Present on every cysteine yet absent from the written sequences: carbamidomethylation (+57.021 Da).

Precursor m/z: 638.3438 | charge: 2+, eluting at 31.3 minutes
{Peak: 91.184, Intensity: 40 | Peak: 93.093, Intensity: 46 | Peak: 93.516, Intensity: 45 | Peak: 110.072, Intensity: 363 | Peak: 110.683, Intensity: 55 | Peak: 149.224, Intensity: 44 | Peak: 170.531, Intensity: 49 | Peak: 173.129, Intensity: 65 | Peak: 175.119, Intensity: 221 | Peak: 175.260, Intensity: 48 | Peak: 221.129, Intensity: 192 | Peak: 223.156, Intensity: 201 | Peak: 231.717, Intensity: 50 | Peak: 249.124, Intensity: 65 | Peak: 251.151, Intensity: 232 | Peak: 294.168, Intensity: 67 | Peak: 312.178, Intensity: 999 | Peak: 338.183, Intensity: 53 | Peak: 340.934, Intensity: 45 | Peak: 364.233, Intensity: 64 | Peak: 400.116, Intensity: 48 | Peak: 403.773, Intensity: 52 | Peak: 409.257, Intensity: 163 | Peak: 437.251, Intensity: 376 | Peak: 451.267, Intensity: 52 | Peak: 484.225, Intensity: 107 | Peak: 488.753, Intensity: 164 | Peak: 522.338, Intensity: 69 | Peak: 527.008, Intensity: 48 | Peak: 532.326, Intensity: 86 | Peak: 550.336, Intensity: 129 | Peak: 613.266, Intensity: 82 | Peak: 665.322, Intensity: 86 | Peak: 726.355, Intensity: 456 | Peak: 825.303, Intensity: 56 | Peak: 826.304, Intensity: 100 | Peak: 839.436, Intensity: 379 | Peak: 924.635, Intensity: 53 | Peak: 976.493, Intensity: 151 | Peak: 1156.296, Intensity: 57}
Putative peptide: VSIHIIEGDHR
Confidence in the match: secure, 99%
Mods: none
Calculated mass: 1274.6731 Da
Bonds covered: 7 of 10
Neutral mass: 1274.673 Da
Residues the ladder does not order: V1-I3, G8-D9
Identified fragments:
{Peak: 91.184, Intensity: 40 (?) | Peak: 93.093, Intensity: 46 (?) | Peak: 93.516, Intensity: 45 (?) | Peak: 110.072, Intensity: 363 (immonium H) | Peak: 110.683, Intensity: 55 (?) | Peak: 149.224, Intensity: 44 (?) | Peak: 170.531, Intensity: 49 (?) | Peak: 173.129, Intensity: 65 (?) | Peak: 175.119, Intensity: 221 (y1) | Peak: 175.260, Intensity: 48 (?) | Peak: 221.129, Intensity: 192 (?) | Peak: 223.156, Intensity: 201 (int. IH-CO) | Peak: 231.717, Intensity: 50 (?) | Peak: 249.124, Intensity: 65 (?) | Peak: 251.151, Intensity: 232 (int. IH) | Peak: 294.168, Intensity: 67 (y2-H2O) | Peak: 312.178, Intensity: 999 (y2) | Peak: 338.183, Intensity: 53 (int. SIH) | Peak: 340.934, Intensity: 45 (?) | Peak: 364.233, Intensity: 64 (int. IHI) | Peak: 400.116, Intensity: 48 (?) | Peak: 403.773, Intensity: 52 (?) | Peak: 409.257, Intensity: 163 (a4) | Peak: 437.251, Intensity: 376 (b4) | Peak: 451.267, Intensity: 52 (int. SIHI) | Peak: 484.225, Intensity: 107 (y4) | Peak: 488.753, Intensity: 164 (y8++) | Peak: 522.338, Intensity: 69 (a5) | Peak: 527.008, Intensity: 48 (?) | Peak: 532.326, Intensity: 86 (b5-H2O) | Peak: 550.336, Intensity: 129 (b5) | Peak: 613.266, Intensity: 82 (y5) | Peak: 665.322, Intensity: 86 (?) | Peak: 726.355, Intensity: 456 (y6) | Peak: 825.303, Intensity: 56 (?) | Peak: 826.304, Intensity: 100 (?) | Peak: 839.436, Intensity: 379 (y7) | Peak: 924.635, Intensity: 53 (?) | Peak: 976.493, Intensity: 151 (y8) | Peak: 1156.296, Intensity: 57 (?)}

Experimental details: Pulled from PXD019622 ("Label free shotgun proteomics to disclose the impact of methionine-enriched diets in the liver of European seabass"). This one is from Dicentrarchus labrax. Conditions of this sample: material: liver; time: 85 days of feeding. Digestion enzyme: trypsin. Spectra from Q Exactive.